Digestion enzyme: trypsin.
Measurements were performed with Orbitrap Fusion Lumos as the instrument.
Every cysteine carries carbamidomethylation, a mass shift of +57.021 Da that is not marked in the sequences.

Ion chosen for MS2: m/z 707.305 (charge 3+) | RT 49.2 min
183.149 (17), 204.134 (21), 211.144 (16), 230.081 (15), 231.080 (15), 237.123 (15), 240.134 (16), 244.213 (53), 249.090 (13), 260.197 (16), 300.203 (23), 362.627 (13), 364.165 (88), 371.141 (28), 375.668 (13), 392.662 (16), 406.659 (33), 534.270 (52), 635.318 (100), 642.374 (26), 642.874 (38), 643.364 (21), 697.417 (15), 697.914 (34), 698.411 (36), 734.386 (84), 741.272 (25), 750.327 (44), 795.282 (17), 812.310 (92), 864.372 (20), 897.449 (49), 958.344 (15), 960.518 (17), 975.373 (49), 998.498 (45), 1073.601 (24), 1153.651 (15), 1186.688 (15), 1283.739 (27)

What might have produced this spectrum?
CSHQNNAYM[Oxidation]TYVTGICGK
Assignment confidence: very high

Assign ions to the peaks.
204.134: y2
231.080: int. M[Oxidation]T-H2O
249.090: int. M[Oxidation]T
362.627: b6-NH3 2+
364.165: y3
371.141: b6 2+
406.659: b7 2+
534.270: y5
635.318: y6
734.386: y7
741.272: b6
795.282: b7-NH3
812.310: b7
897.449: y8
958.344: b8-NH3
975.373: b8
998.498: y9

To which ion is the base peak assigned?
That peak, m/z 635.318, is y6: the last 6 residues (TGICGK), charge 1+.

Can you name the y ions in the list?
y2, y3, y5, y6, y7, y8 and y9.

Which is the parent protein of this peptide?
Uncharacterized protein (EHI_077530, C4M8N5), residues 105 to 122.

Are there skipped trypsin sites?
There are none.